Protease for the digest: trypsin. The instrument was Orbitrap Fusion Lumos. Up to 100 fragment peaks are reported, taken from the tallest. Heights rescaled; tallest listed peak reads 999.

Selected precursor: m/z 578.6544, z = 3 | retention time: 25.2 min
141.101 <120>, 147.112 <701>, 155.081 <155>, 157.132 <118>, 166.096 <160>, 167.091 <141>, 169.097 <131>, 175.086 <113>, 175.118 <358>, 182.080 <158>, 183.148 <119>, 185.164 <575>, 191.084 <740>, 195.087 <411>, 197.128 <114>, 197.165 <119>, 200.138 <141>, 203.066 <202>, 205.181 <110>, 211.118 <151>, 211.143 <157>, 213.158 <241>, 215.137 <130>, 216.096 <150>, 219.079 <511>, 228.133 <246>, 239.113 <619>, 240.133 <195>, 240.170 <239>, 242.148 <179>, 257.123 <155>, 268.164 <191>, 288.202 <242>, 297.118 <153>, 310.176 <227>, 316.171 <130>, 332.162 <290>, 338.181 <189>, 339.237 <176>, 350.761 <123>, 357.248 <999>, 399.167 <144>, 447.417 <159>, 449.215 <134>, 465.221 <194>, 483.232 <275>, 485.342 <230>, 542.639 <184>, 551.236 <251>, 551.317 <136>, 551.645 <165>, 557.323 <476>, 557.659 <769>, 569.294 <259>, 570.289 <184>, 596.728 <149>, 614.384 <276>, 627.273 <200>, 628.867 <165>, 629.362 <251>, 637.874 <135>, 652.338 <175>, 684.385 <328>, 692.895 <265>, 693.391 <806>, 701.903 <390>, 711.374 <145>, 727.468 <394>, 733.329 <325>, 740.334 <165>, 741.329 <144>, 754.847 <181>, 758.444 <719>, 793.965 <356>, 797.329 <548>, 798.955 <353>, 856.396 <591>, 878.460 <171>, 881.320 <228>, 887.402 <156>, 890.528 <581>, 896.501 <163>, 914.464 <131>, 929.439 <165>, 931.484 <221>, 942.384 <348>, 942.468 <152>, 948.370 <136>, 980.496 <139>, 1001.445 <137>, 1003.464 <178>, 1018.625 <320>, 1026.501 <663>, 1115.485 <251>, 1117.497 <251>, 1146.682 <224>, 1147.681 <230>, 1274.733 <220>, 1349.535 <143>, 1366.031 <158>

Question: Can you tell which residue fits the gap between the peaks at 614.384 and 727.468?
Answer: The spacing comes out at 113.084. That corresponds to leucine or isoleucine (L/I), residue mass 113.084.

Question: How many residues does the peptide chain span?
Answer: Residues: 15.

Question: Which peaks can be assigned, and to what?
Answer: 147.112 = y_1 +K | 357.248 = y_3 +PL | 485.342 = y_4 +K | 614.384 = y_5 +E | 727.468 = y_6 +L | 890.528 = y_7 +Y | 1018.625 = y_8 +K | 1146.682 = y_10 +GA | 1274.733 = y_11 +Q | 637.874 = y_11++ | 701.903 = y_12++ +Q | 758.444 = y_13++ +I | 793.965 = y_14++ +A | 219.079 = b_2 +M(ox)A | 332.162 = b_3 +I | 339.237 = y_3-H2O | 628.867 = y_11-H2O++ | 629.362 = y_11-NH3++ | 692.895 = y_12-H2O++ | 693.391 = y_12-NH3++ | 155.081 = b_2-CH4SO | 268.164 = b_3-CH4SO | 652.338 = b_7-CH4SO | 191.084 = a_2 | 557.323 = prec-CH4SO+++ | 257.123 = int. QGA | 557.659 = prec-CH4SO+++ isotope | 1147.681 = y_10 isotope

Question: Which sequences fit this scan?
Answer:
1. M(ox)AIQQGAKYLEKPLK - confident, 99%